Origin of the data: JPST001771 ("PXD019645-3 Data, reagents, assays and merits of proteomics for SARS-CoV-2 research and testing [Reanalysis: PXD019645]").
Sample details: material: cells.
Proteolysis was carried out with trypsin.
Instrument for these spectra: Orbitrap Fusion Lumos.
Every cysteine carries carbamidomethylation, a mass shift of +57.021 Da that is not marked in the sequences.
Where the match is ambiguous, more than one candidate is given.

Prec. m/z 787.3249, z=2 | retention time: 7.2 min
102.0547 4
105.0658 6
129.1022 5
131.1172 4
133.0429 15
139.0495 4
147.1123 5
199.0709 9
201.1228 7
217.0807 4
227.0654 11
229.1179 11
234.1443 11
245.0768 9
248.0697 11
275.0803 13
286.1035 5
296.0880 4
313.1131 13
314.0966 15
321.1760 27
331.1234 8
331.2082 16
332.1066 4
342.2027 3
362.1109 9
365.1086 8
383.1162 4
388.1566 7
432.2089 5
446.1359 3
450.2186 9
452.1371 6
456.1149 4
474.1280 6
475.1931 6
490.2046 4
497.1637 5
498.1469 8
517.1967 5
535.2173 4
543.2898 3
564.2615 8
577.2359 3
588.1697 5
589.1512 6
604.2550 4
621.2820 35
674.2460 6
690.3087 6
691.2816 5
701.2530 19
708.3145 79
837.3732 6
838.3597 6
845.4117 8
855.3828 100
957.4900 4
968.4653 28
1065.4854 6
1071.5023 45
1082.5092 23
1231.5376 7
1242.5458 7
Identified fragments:
147.11	y1 +K
234.14	y2 +S
321.18	y3 +S
450.22	y4 +E
564.26	y5 +N
621.28	y6 +G
708.31	y7 +S
855.38	y8 +F
968.47	y9 +L
1082.51	y10 +N
1242.55	y11 +C
245.08	b2 +ED
332.11	b3 +S
129.10	y1-H2O
432.21	y4-H2O
604.26	y6-NH3
690.31	y7-H2O
691.28	y7-NH3
837.37	y8-H2O
838.36	y8-NH3
1065.49	y10-NH3
227.07	b2-H2O
314.10	b3-H2O
474.13	b4-H2O
588.17	b5-H2O
589.15	b5-NH3
701.25	b6-H2O
102.05	a1
217.08	a2
248.07	int SC
275.08	int CN
313.11	int NES-H2O
331.12	int NES
362.11	int SCN
475.19	int SCNL
133.04	imm(C(cam))
Candidate: EDSCNLFSGNESSK, confident
Formula: C62H96N18O28S
Calculated mass: 1572.6362 Da
Mass error: -0.6 ppm
Matched intensity: 72%